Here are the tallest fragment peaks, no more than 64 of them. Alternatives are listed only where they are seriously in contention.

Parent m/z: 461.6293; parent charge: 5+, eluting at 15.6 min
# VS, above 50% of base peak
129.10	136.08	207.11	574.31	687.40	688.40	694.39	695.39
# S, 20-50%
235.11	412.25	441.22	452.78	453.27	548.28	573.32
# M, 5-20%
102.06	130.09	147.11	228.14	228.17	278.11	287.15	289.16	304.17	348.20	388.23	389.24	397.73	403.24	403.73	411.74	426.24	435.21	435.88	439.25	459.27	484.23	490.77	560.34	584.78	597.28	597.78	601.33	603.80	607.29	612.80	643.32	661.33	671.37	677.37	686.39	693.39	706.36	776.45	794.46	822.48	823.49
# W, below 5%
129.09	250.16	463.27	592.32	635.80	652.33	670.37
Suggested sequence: NGGHAVAVYNPEDETGRSFRK (0.90)
Chemical formula: C98H150N32O33 | Precursor error: +2.5 ppm | Explained intensity: 30% | Bond coverage: 9 of 20 | Protein match: Haloacid dehalogenase-like hydrolase (Amuc_0680, B2UPY2) | Protein positions: 214-234 | Taxon: Akkermansia muciniphila | Measured neutral mass: 2303.110 Da | Residues the ladder does not order: N1-A7, T15-R20
Assigned peaks:
y1-H2O	129.10
Y immonium	136.08
y9++	548.28
y11+++	441.22
b8	706.36
y11++	661.33
y10++	612.80
b9++	435.21
b7	607.29
y8++	490.77
y10-H2O++	603.80
y1	147.11
E immonium	102.06
y7++	426.24
y1-NH3	130.09

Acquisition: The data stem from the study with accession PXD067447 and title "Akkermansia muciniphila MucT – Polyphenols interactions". Species of origin: Akkermansia muciniphila ATCC BAA-835. Experimental condition: strain: MucT (ATCC BAA-835); material: cells; medium: basal medium; treatment: vehicle control; time: 21 h. Cleaved with trypsin. Setup: Orbitrap Exploris 480, HCD.